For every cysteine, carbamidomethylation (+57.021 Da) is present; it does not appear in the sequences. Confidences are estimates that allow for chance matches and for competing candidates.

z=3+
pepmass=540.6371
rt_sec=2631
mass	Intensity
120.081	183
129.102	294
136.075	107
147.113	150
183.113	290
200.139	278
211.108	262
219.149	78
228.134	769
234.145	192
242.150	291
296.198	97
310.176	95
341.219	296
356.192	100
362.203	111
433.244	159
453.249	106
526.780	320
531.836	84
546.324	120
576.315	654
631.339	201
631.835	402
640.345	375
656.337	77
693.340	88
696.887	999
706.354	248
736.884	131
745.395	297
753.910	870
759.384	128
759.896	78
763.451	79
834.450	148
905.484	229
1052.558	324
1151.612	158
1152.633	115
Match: LNLQVFAKCLAQSK
Reliability: 0.99
Modifications: only the fixed ones; Formula: C72H122N20O20S; Monoisotopic mass: 1618.8865 Da; Error: +1.8 ppm; Explained intensity: 87%; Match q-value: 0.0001; Neutral mass: 1618.889 Da; Residues whose order the peaks leave open: none
Assigned peaks: y1 147.113, y2 234.145, y3 362.203, y4 433.244, y5 546.324, y6 706.354, y7 834.450, y8 905.484, y8++ 453.249, y9 1052.558, y9++ 526.780, y10 1151.612, y10++ 576.315, y11++ 640.345, y12++ 696.887, y13++ 753.910, b2 228.134, b3 341.219, y1-H2O 129.102, y11-H2O++ 631.339, y11-NH3++ 631.835, y13-NH3++ 745.395, b2-NH3 211.108, a2 200.139, int. LQ 242.150, int. NLQ 356.192, imm. F 120.081, y10 isotope 1152.633

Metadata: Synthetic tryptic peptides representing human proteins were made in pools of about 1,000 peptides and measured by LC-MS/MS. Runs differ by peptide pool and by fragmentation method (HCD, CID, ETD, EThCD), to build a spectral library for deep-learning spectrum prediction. Conditions of this sample: run type: standard; material: synthetic tryptic peptide pool. The mass spectrometer used was Orbitrap Fusion ETD, with HCD as the fragmentation method. Sample: chemically synthesised peptides.